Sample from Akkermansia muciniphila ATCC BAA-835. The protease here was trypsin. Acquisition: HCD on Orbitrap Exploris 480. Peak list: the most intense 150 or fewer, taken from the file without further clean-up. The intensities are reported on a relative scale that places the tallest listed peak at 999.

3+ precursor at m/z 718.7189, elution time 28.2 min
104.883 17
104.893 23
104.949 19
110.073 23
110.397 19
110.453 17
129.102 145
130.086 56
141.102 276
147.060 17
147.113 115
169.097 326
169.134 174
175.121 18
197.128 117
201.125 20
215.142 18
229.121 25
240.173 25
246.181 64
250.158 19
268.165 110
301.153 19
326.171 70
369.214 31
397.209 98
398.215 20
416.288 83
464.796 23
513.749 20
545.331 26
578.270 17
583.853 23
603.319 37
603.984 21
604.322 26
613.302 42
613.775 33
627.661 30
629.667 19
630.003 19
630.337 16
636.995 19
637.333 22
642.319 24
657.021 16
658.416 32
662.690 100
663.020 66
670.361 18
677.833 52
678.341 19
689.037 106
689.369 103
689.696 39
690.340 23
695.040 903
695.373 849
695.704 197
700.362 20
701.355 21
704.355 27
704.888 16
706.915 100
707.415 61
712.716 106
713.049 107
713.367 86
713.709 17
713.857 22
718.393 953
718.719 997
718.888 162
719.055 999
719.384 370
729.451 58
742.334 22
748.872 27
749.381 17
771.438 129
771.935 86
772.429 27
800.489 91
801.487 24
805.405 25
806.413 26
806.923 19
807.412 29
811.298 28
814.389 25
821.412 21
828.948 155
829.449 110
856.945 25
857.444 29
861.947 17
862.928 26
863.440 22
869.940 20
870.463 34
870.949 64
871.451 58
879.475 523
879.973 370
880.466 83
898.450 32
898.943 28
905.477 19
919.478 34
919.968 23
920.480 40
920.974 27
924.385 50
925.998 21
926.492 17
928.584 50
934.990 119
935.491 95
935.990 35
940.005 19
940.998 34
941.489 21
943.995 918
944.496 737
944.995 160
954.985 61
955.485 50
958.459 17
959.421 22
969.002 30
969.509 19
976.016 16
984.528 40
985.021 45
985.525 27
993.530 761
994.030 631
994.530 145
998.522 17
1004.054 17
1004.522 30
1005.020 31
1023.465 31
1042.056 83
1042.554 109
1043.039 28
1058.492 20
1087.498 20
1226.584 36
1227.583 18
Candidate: APVETDEQRAEKAALEGLVK
Est. probability: 0.99
Modified residues: none | Chemical formula: C92H156N26O33 | Error: +1.0 ppm | Matched intensity: 79% | Bonds covered: 17 of 19 | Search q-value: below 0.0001 | From protein: Tetratricopeptide TPR_2 repeat protein (Amuc_0544, B2UP12) | Measured neutral mass: 2153.135 Da | Order taken from the database: Q8-R9, A10-E11
Assignments: y1-18 129.102, y1-17 130.086, a2 141.102, y1 147.113, b2 169.097, int(PV-28) 169.134, int(PV) 197.128, a3 240.173, y2 246.181, b3-18 250.158, b3 268.165, int(PVE) 326.171, a4 369.214, b4 397.209, b4 M+1 398.215, y4 416.288, y9^2 464.796, b9^2 513.749, y5 545.331, y17^3 629.667, y17^3 M+1 630.003, y17^3 M+2 630.337, y6 658.416, y18^3 662.690, y18^3 M+1 663.020, b12^2 677.833, b12^2 M+1 678.341, y19^3 695.040, y19^3 M+1 695.373, y19^3 M+2 695.704, b13-18^2 704.355, y13^2 706.915, y13^2 M+1 707.415, parent-18^3 712.716, parent-18^3 M+1 713.049, parent^3 718.719, parent^3 M+1 719.055, parent^3 M+2 719.384, y7 729.451, b14^2 748.872, y14^2 771.438, y14^2 M+1 771.935, y8 800.489, y8 M+1 801.487, y15^2 828.948, y15^2 M+1 829.449, b16^2 869.940, y16-18^2 870.463, y16^2 879.475, y16^2 M+1 879.973, b17^2 898.450, y9 928.584, y17-18^2 934.990, y17-18^2 M+1 935.491, y17-18^2 M+2 935.990, y17^2 943.995, y17^2 M+1 944.496, y17^2 M+2 944.995, b18^2 954.985, b18^2 M+1 955.485, y18-18^2 984.528, y18^2 993.530, y18^2 M+1 994.030, y18^2 M+2 994.530, b19^2 1004.522, b19^2 M+1 1005.020, y19^2 1042.056, y19^2 M+1 1042.554